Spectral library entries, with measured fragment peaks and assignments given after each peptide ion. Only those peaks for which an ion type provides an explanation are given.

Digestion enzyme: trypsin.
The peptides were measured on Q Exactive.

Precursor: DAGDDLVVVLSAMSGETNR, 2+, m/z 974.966
159.077 0.059 a(2)
175.119 0.135 y(1)
185.165 0.048 internal-LV-CO
187.071 0.102 b(2)
201.123 0.065 internal-LS
213.160 0.067 internal-LV
229.117 0.086 internal-DL
244.093 0.077 b(3)
288.082 0.082 internal-GDD
312.229 0.053 internal-LVV
328.187 0.098 internal-DLV
344.145 0.065 internal-DDL
359.119 0.189 b(4)
390.209 0.127 y(3)
456.135 0.127 b(5)-H2O
474.147 0.182 b(5)
519.250 0.051 y(4)
559.235 0.095 a(6)
569.218 0.113 b(6)-H2O
576.273 0.175 y(5)
587.230 0.308 b(6)
658.303 0.051 a(7)
663.305 0.252 y(6)
668.287 0.106 b(7)-H2O
686.298 0.271 b(7)
767.352 0.063 b(8)-H2O
785.366 0.187 b(8)
794.345 0.268 y(7)
865.382 0.341 y(8)
884.435 0.067 b(9)
952.414 0.717 y(9)
1065.499 0.696 y(10)
1164.568 0.851 y(11)
1263.636 1.000 y(12)
1362.705 0.385 y(13)
1475.788 0.056 y(14)
Conf.: 99%

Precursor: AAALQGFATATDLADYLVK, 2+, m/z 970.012
136.076 0.143 imm. Y
143.081 0.288 b(2)
147.113 0.126 y(1)
157.134 0.132 internal-AL-CO
185.129 0.104 internal-AL
186.088 0.082 internal-QG
214.118 1.000 b(3)
242.150 0.187 internal-LQ
246.181 0.083 y(2)
256.165 0.083 internal-AAL
276.133 0.125 internal-GFA
299.172 0.064 internal-LQG
299.208 0.256 a(4)
300.157 0.059 internal-DLA
313.187 0.091 internal-ALQ
327.202 0.272 b(4)
333.155 0.070 internal-QGF
359.266 0.115 y(3)
384.225 0.112 internal-AALQ
455.261 0.078 b(5)
463.218 0.062 internal-LADY
512.283 0.078 b(6)
522.330 0.275 y(4)
637.359 0.135 y(5)
659.349 0.064 b(7)
708.394 0.144 y(6)
821.480 0.157 y(7)
936.496 0.105 y(8)
1037.551 0.230 y(9)
1108.590 0.251 y(10)
1209.634 0.330 y(11)
1280.674 0.323 y(12)
1427.749 0.139 y(13)
1428.742 0.146 y(13) M+1
1484.770 0.396 y(14)
1595.787 0.131 y(15)-NH3
Conf.: 99%

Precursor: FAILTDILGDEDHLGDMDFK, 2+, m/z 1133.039
185.128 0.050 internal-AI
191.118 0.234 a(2)
197.129 0.056 internal-LT-H2O
199.181 0.142 internal-IL-CO
215.139 0.101 internal-LT
219.113 0.863 b(2)
227.175 0.175 internal-IL
294.181 0.432 y(2)
312.155 0.125 internal-LTD-H2O
330.165 0.293 internal-LTD
332.197 0.736 b(3)
409.209 0.057 y(3)
417.288 0.060 a(4)
443.251 0.307 internal-ILTD
445.280 0.195 b(4)
540.247 0.245 y(4)
643.341 0.180 b(6)-H2O
661.357 0.424 b(6)
712.297 0.402 y(6)
746.321 0.060 y(13)++
756.429 0.101 b(7)-H2O
774.436 0.148 b(7)
825.377 0.268 y(7)
910.909 0.052 y(16)++
962.435 0.413 y(8)
1077.472 0.145 y(9)
1206.505 0.244 y(10)
1321.545 0.107 y(11)
1360.547 0.152 y(12)-H2O
1378.557 1.000 y(12)
1440.688 0.055 b(13)
1473.636 0.098 y(13)-H2O
1491.635 0.771 y(13)
1586.704 0.056 y(14)-H2O
1604.727 0.269 y(14)
1719.754 0.268 y(15)
1802.781 0.054 y(16)-H2O
1820.793 0.360 y(16)
1933.898 0.145 y(17)
1971.899 0.113 b(18)
Conf.: 99%

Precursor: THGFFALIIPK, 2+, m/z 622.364
86.097 0.908 imm. L/I
101.108 0.052 imm. K
110.071 0.164 imm. H
120.081 0.185 imm. F
129.102 0.493 y(1)-H2O
130.086 0.073 y(1)-NH3
147.113 0.246 y(1)
157.133 0.065 internal-AL-CO
167.093 0.125 internal-HG-CO
183.149 0.097 internal-IP-CO
185.129 0.047 internal-AL
195.088 0.242 internal-HG
211.121 0.094 a(2)
211.143 0.112 internal-IP
221.104 0.032 b(2)-H2O
226.155 0.252 y(2)-H2O
239.114 0.500 b(2)
244.165 1.000 y(2)
296.134 0.130 b(3)
332.196 0.029 internal-FAL
339.240 0.067 y(3)-H2O
357.249 0.098 y(3)
423.202 0.090 internal-GFFA
443.205 0.073 b(4)
571.838 0.059 y(10)++
590.273 0.051 b(5)
661.307 0.124 b(6)
746.398 0.055 a(7)
756.376 0.031 b(7)-H2O
774.390 0.287 b(7)
859.476 0.057 a(8)
869.463 0.030 b(8)-H2O
887.477 0.199 b(8)
1005.610 0.055 y(9)
Conf.: 99%

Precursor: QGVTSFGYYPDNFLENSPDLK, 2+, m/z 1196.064
168.077 0.092 b(2)-H2O
186.088 0.110 b(2)
213.087 0.110 internal-PD
260.196 0.210 y(2)
267.144 0.058 b(3)-H2O
268.129 0.143 b(3)-NH3
285.155 0.252 b(3)
292.130 0.069 internal-SFG
326.171 0.059 internal-PDL
327.130 0.114 internal-PDN
368.193 0.064 b(4)-H2O
369.176 0.207 b(4)-NH3
455.225 0.071 b(5)-H2O
472.277 0.340 y(4)
474.199 0.101 internal-PDNF
559.307 0.253 y(5)
587.284 0.063 internal-PDNFL
660.298 0.202 b(7)-NH3
673.354 0.297 y(6)
716.328 0.094 internal-PDNFLE
776.368 0.060 y(13)++
784.389 0.063 y(7)-H2O
802.391 0.257 y(7)
915.477 0.179 y(8)
985.439 0.077 b(9)-H2O
1062.540 0.077 y(9)
1176.590 0.191 y(10)
1187.065 0.055 precursor-H2O++
1187.551 0.120 precursor-NH3++
1370.664 0.061 y(12)-H2O
1371.655 0.134 y(12)-NH3
1388.669 1.000 y(12)
1534.721 0.081 y(13)-NH3
1551.732 0.311 y(13)
1714.795 0.079 y(14)
1771.804 0.237 y(15)
1918.890 0.097 y(16)
2106.966 0.066 y(18)
Conf.: 99%